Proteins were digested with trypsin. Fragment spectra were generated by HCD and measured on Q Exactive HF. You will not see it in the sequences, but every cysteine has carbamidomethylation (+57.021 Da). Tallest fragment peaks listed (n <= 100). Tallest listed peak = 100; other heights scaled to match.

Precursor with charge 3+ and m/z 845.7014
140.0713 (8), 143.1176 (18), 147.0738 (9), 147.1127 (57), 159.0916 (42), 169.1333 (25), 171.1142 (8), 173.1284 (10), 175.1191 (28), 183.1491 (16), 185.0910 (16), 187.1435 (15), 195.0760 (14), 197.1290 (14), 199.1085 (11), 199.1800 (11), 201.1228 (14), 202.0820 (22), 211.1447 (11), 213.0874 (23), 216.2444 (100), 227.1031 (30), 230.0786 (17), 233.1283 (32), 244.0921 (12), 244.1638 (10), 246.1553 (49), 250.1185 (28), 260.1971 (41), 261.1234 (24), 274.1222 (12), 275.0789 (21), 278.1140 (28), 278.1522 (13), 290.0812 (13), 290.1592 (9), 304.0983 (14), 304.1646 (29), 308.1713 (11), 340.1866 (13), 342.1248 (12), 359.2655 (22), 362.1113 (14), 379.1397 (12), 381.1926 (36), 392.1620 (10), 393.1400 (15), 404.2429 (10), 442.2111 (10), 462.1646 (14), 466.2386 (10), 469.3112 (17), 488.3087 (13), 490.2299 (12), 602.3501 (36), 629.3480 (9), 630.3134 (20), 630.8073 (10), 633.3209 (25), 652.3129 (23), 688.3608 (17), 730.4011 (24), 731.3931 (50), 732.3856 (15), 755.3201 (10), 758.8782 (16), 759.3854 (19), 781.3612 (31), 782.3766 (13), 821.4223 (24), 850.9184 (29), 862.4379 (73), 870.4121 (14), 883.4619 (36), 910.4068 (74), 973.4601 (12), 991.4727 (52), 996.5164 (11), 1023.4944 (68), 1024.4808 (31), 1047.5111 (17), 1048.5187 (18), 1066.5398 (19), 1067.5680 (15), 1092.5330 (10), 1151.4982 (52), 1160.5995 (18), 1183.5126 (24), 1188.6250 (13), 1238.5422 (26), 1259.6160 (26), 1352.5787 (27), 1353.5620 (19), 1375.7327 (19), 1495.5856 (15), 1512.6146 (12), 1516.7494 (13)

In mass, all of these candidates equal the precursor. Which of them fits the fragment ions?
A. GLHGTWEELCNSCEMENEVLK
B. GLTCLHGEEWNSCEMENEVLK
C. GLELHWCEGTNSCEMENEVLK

A

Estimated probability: 99%
Marked peaks:
143.1176 → a2
147.1127 → y1
159.0916 → imm(W)
171.1142 → b2
260.1971 → y2
290.1592 → b3-H2O
308.1713 → b3
359.2655 → y3
362.1113 → CNS internal
466.2386 → b5
488.3087 → y4
602.3501 → y5
652.3129 → b6
731.3931 → y6
781.3612 → b7
862.4379 → y7
910.4068 → b8
973.4601 → y8-H2O
991.4727 → y8
1023.4944 → b9
1151.4982 → y9
1183.5126 → b10
1238.5422 → y10
1352.5787 → y11
1495.5856 → y12-NH3
1512.6146 → y12